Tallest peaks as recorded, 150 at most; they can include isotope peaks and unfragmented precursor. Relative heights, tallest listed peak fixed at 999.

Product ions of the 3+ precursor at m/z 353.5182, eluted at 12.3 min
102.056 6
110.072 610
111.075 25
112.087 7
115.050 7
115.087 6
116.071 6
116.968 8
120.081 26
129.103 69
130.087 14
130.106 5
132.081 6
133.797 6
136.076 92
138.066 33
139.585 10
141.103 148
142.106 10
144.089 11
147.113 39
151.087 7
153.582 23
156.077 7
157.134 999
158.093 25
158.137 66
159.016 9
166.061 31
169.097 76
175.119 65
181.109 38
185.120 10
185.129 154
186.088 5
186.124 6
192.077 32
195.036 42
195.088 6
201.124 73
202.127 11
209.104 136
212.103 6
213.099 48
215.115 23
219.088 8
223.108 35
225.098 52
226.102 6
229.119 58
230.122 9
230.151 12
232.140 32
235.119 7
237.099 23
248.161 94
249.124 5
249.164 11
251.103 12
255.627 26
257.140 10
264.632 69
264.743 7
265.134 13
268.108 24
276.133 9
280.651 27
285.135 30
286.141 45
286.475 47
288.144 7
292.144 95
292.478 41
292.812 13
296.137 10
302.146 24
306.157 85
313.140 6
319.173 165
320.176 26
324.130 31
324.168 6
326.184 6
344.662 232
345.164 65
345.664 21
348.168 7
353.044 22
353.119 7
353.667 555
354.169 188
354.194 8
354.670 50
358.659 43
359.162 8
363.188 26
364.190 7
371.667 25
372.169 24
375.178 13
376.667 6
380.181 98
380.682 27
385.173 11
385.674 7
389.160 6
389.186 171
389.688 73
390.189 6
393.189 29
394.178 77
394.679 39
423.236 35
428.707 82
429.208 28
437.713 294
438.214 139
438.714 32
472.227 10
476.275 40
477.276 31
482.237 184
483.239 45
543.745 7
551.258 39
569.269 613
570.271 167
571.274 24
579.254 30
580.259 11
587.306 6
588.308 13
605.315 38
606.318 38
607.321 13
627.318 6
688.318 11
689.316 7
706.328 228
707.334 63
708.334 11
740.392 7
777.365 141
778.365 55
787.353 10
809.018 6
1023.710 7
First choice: ALPAHSYSGR
Match probability: 99%
Monoisotopic mass: 1057.5305 Da
Precursor mass error: +2.1 ppm
Matched intensity: 70%
Protein's organism: Homo sapiens
Order taken from the database: A1-L2
Interpreted peaks: y1 +R = 175.12, y2 +G = 232.14, y3 +S = 319.17, y4 +Y = 482.24, y5 +S = 569.27, y5^2 = 285.14, y6 +H = 706.33, y7 +A = 777.37, y7^2 = 389.19, y8^2 +P = 437.71, y8^3 = 292.14, b2 +AL = 185.13, y1-NH3 = 158.09, y2-NH3 = 215.12, y3-NH3 = 302.15, y3-H2O^2 = 151.09, y5-H2O = 551.26, y5-H2O^2 = 276.13, y6-H2O = 688.32, y6-H2O^2 = 344.66, y7-H2O^2 = 380.18, y8-H2O^2 = 428.71, a2 = 157.13, int PA-CO = 141.10, int PA = 169.10, int AH-CO = 181.11, int AH = 209.10, int SY-CO = 223.11, int HS = 225.10, int SY = 251.10, int AHS = 296.14, int PAH = 306.16, int PAHS = 393.19, imm(H) = 110.07, imm(R-NH3) = 112.09, imm(Y) = 136.08, imm(H) 13C = 111.08, int PA-CO 13C = 142.11, a2 13C = 158.14, int HS 13C = 226.10, y8^3 13C = 292.48, y8^3 13C2 = 292.81, y3 13C = 320.18, y6-H2O^2 13C = 345.16, y6-H2O^2 13C2 = 345.66, y7-H2O^2 13C = 380.68, y7^2 13C = 389.69, y7^2 13C2 = 390.19, y8-H2O^2 13C = 429.21, y8^2 13C = 438.21, y8^2 13C2 = 438.71, y4 13C = 483.24, y5 13C = 570.27, y5 13C2 = 571.27, y6-H2O 13C = 689.32, y6 13C = 707.33, y6 13C2 = 708.33, y7 13C = 778.37

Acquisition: Taxonomy: Homo sapiens. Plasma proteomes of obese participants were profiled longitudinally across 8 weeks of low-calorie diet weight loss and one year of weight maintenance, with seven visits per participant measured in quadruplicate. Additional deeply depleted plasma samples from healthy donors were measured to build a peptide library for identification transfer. The sample: material: blood plasma. Acquired with HCD fragmentation.